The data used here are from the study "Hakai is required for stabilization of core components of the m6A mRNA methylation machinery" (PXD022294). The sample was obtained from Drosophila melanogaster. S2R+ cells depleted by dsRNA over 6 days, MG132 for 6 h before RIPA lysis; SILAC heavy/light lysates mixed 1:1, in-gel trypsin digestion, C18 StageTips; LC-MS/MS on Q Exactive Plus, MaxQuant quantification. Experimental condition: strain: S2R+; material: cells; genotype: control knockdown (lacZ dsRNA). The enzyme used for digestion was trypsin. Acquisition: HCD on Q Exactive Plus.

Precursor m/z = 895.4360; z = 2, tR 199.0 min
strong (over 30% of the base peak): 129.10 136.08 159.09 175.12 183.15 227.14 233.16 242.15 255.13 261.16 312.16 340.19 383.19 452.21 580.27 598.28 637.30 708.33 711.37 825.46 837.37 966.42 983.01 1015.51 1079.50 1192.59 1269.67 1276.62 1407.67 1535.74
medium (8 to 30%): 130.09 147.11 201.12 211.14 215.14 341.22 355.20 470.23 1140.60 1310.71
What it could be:
- (+26)-VEGASQLLEEASDM(ox)LR - strong
Modified residues: an acetaldehyde adduct on the N-terminus and oxidation on M14
Calculated monoisotopic mass: 1788.8564 Da
Share of listed intensity explained: 59%
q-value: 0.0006
Protein: Vinculin (Vinc, O46037)
Protein positions: 80-95
Protein's organism: Drosophila melanogaster
Stretches of unproven order: V1-E2, S12-L15
Peak identities:
* 1079.50 = y9
* 711.37 = b7
* 966.42 = y8
* 175.12 = y1
* 383.19 = b4
* 312.16 = b3
* 598.28 = b6
* 580.27 = b6-H2O
* 837.37 = y7
* 1192.59 = y10
* 255.13 = b2
* 708.33 = y6
* 1015.51 = y9-CH4SO
* 1535.74 = y14
* 227.14 = a2
* 637.30 = y5
* 1407.67 = y12
* 242.15 = internal-QL
* 452.21 = b5-H2O
* 355.20 = a4
* 470.23 = b5